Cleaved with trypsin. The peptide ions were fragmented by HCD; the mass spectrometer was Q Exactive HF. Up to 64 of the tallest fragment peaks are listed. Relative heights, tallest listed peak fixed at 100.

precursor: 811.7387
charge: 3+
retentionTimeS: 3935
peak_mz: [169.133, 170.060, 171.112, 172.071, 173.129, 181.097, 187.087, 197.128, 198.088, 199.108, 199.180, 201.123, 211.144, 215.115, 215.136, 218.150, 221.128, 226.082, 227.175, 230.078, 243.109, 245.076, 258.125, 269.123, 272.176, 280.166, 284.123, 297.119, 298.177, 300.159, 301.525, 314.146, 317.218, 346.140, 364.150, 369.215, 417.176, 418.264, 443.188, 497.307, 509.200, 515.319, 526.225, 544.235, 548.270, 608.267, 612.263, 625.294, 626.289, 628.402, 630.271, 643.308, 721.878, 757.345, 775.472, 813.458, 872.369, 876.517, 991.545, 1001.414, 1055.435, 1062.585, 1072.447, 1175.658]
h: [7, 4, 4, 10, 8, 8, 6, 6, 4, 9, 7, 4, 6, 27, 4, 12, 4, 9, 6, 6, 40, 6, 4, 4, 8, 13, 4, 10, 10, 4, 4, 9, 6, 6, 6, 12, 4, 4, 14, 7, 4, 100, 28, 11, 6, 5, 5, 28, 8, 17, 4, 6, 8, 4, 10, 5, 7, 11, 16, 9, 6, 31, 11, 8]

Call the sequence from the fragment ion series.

The precursor appears at m/z 811.7387 with charge 3+; its neutral mass is 2432.194 Da.

Beginning at water plus a proton (19.018), read the y ions from the C-terminus:
y2 218.150: +199.132 = possibly A + K
y3 317.218: +99.068 = V
y4 418.264: +101.046 = T
y5 515.319: +97.055 = P
y6 628.402: +113.083 = L/I
y7 775.472: +147.070 = F
y8 876.517: +101.045 = T
y9 991.545: +115.028 = D
y10 1062.585: +71.040 = A
y11 1175.658: +113.073 = L/I
Delta (MH+ - last y): 1257.54 = an unread stretch

b fragments, read from the N-terminus, starting with one proton (1.007):
b1 172.071: +171.064 = N with the terminal +57.02
b2 243.109: +71.038 = A
b3 314.146: +71.037 = A
b4 443.188: +129.042 = E
b5 544.235: +101.047 = T
b6 643.308: +99.073 = V
b7 757.345: +114.037 = N
b8 872.369: +115.024 = D
b9 1001.414: +129.045 = E
b10 1072.447: +71.033 = A

The complement of y 1175.658 lies 186.10 from b 1072.447: W

Together the steps give (+57.02)-NAAETVNDEAWLADTFLPTV[199.132 Da], with each open stretch written as its mass. L is written for L/I.

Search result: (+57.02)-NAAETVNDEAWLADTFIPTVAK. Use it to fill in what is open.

199.132 Da is AK, whose residues add up to 199.132.
Whole peptide: calculated 2432.186 Da, measured 2432.194.

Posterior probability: 90%
Identified fragments: int. VA 171.112, b1 172.071, int. PT-H2O 181.097, int. PT 199.108, y2-NH3 201.123, int. IP 211.144, a2 215.115, y2 218.150, b2-NH3 226.082, int. ND 230.078, b2 243.109, int. DE 245.076, int. AW 258.125, int. PTV-H2O 280.166, b3-NH3 297.119, int. PTV 298.177, b3 314.146, y3 317.218, int. DTF-H2O 346.140, int. DTF 364.150, int. PTVA 369.215, y4 418.264, b4 443.188, y5-H2O 497.307, y5 515.319, b5-H2O 526.225, b5 544.235, b6-H2O 625.294, y6 628.402, b6 643.308, b7 757.345, y7 775.472, b8 872.369, y8 876.517, y9 991.545, b9 1001.414, b10-NH3 1055.435, y10 1062.585, b10 1072.447, y11 1175.658